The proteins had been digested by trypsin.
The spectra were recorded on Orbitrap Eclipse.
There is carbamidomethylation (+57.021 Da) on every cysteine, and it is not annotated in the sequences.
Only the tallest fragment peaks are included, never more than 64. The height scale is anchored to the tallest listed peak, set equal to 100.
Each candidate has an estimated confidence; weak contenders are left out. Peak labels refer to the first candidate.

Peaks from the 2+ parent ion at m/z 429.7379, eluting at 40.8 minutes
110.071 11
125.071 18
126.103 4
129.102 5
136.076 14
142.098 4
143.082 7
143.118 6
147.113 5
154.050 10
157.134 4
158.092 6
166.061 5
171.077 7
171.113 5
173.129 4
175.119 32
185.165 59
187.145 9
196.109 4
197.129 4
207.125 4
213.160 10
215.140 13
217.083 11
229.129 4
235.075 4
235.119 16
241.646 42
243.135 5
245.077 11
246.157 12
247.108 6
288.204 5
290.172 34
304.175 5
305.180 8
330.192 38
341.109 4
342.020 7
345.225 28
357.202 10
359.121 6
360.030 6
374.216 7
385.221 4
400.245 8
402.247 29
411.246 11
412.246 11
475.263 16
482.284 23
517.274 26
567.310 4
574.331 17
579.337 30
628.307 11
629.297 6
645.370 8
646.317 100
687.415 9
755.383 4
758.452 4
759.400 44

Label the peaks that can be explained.
m/z 158.092: y1-NH3
m/z 175.119: y1
m/z 185.165: a2
m/z 213.160: b2
m/z 288.204: y2
m/z 341.109: internal EDN-H2O
m/z 359.121: internal EDN
m/z 385.221: y3-NH3
m/z 402.247: y3
m/z 517.274: y4
m/z 628.307: y5-H2O
m/z 646.317: y5
m/z 759.400: y6

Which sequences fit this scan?
1. VLEDNLR - 0.99
Likely also present: VAIVTGAAR/2 at m/z 429.26, with b2 171.113, y2 246.157, y4 374.216, y5 475.263, y6 574.331, y7 687.415, y8 758.452